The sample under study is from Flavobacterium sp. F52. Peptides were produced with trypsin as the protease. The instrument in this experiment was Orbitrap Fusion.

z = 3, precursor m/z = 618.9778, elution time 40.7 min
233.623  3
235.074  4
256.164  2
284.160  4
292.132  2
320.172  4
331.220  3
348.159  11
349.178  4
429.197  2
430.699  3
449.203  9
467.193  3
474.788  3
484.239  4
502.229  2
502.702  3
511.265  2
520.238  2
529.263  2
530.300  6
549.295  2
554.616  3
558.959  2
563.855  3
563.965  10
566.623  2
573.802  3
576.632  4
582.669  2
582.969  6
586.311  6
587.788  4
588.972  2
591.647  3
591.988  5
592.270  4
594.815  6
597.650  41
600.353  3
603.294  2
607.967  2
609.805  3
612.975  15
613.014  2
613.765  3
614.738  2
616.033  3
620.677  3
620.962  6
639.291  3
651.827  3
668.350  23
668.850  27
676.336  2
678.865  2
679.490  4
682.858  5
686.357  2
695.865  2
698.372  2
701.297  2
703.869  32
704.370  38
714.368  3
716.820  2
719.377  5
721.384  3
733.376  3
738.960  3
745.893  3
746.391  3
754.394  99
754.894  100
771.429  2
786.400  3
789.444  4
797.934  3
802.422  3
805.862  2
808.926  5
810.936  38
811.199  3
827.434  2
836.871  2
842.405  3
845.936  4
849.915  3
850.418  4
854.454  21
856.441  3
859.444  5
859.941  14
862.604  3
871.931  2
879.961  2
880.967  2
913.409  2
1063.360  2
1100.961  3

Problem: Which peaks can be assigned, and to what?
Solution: 331.22 y2; 719.38 y6; 530.30 y9^2; 594.82 y10^2; 668.35 y11^2; 703.87 y12^2; 754.39 y13^2; 810.94 y14^2; 854.45 y15^2; 235.07 b2; 348.16 b3; 449.20 b4; 520.24 b5; 586.31 y10-NH3^2; 745.89 y13-NH3^2; 802.42 y14-NH3^2; 845.94 y15-NH3^2; 284.16 b3-CH4SO; 502.23 b5-H2O; 597.65 prec-CH4SO^3; 612.98 prec-H2O^3; 668.85 y11^2 M+1; 704.37 y12^2 M+1; 746.39 y13-NH3^2 M+1; 754.89 y13^2 M+1

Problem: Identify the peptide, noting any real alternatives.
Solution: M(ox)SITAFENLISTAERR
Confidence: 0.90